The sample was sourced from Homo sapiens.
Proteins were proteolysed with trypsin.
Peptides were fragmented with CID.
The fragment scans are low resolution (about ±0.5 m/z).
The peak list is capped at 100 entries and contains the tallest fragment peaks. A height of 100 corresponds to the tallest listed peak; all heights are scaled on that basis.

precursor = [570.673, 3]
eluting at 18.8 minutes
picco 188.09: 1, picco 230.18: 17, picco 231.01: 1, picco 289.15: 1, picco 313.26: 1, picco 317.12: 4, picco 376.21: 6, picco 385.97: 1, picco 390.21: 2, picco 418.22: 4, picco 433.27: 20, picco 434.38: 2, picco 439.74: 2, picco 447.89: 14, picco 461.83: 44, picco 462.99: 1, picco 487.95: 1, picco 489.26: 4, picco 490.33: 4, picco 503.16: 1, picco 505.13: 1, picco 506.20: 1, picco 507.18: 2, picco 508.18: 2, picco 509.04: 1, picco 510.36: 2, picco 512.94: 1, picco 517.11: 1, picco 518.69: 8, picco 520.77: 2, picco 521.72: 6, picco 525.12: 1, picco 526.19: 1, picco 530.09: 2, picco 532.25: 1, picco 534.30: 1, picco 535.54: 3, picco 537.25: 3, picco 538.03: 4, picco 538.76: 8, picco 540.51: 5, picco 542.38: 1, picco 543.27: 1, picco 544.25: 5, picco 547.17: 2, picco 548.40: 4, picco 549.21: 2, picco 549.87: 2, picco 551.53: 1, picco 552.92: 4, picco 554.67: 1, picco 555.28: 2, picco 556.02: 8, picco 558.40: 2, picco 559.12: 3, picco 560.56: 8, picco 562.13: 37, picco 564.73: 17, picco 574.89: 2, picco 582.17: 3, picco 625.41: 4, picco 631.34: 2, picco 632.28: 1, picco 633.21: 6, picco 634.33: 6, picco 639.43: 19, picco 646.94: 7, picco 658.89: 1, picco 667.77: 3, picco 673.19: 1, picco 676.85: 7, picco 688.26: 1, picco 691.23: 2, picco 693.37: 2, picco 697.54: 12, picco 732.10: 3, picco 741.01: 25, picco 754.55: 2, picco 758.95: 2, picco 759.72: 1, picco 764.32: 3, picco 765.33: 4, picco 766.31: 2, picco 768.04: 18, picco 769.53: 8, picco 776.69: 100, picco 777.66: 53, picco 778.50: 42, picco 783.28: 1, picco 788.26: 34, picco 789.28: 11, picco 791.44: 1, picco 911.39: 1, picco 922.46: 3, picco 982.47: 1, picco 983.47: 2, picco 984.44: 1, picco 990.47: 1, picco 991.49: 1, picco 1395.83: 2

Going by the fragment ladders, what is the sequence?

The precursor has m/z 570.673 and charge 3+, which gives a neutral mass of 1708.997 Da.

y ions in order from the C-terminus, measured from water plus a proton (19.018):
y1 376.21: +357.19 = K(+229.16)
y2 433.27: +57.06 = G
y3 562.13: +128.86 = E
y4 691.23: +129.10 = E
y5 788.26: +97.03 = P
Difference between MH+ and the last y ion: 921.74 = a gap of unknown composition

b series from the N-terminal end, starting value H+ (1.007):
b1 317.12: +316.11 = S with the terminal +229.16
b2 418.22: +101.10 = T
b4 922.46: +504.24 = a mass that would fit F + K(+229.16), or K(+229.16) + M(+15.99)

Combined: [TMT6plex]-ST[504.24 Da]PEEGK[TMT6plex]. These steps give only the mass of each gap.

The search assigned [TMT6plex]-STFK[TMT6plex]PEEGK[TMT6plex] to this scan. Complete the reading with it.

The gap of 504.24 is FK[TMT6plex], calculated 504.326.
The whole peptide comes to 1708.997 Da, against 1708.997 measured.

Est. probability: 0.99
Marked peaks:
mz,ion
317.12,b1
376.21,y1
418.22,b2
433.27,y2
434.38,y2 M+1
461.83,b4^2
537.25,a3
544.25,y3-H2O
547.17,b3-H2O
562.13,y3
574.89,b6^2
639.43,b7^2
646.94,y7^2
667.77,b8^2
691.23,y4
697.54,y8^2
788.26,y5
789.28,y5 M+1
922.46,b4